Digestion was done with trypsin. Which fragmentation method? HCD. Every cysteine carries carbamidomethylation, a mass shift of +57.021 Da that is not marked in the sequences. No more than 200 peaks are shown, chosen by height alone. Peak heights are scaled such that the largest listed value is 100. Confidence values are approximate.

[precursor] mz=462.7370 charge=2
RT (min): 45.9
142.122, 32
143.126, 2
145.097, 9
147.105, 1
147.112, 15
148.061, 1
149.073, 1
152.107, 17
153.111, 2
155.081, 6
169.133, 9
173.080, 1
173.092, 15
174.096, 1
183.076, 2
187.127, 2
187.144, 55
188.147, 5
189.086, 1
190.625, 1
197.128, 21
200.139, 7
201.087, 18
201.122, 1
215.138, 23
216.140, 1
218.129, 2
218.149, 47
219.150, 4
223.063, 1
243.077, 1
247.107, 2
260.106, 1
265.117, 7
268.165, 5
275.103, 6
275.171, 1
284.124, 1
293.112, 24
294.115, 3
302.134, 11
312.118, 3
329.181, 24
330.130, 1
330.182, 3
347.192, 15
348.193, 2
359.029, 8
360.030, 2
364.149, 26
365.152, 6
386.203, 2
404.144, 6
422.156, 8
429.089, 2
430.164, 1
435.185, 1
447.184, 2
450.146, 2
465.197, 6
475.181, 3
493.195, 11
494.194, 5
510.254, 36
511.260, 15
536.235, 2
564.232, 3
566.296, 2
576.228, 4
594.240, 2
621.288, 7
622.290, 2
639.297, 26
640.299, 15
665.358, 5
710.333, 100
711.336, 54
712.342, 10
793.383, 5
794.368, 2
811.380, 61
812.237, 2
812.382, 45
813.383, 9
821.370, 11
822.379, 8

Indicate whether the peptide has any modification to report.
None to report.

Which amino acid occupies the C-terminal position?
K, lysine.

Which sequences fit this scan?
LTAEYEAK
Posterior probability: 0.99
Alternative assignments: none

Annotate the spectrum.
145.097: int(TA-CO)
147.112: y(1)
155.081: int(TA-H2O)
173.092: int(TA)
174.096: int(TA) iso1
183.076: int(AE-H2O)
187.144: a(2)
188.147: a(2) iso1
197.128: b(2)-H2O
200.139: y(2)-H2O
201.087: int(AE)
201.122: y(2)-NH3
215.138: b(2)
216.140: b(2) iso1
218.149: y(2)
219.150: y(2) iso1
265.117: int(EY-CO)
268.165: b(3)-H2O
275.103: int(EY-H2O)
284.124: int(TAE-H2O)
293.112: int(EY)
294.115: int(EY) iso1
302.134: int(TAE)
329.181: y(3)-H2O
330.182: y(3)-H2O iso1
347.192: y(3)
348.193: y(3) iso1
364.149: int(AEY)
365.152: int(AEY) iso1
404.144: int(EYE-H2O)
422.156: int(EYE)
465.197: int(TAEY)
493.195: int(AEYE)
494.194: int(AEYE) iso1
510.254: y(4)
511.260: y(4) iso1
621.288: y(5)-H2O
622.290: y(5)-H2O iso1
639.297: y(5)
640.299: y(5) iso1
710.333: y(6)
711.336: y(6) iso1
712.342: y(6) iso2
811.380: y(7)
812.382: y(7) iso1
813.383: y(7) iso2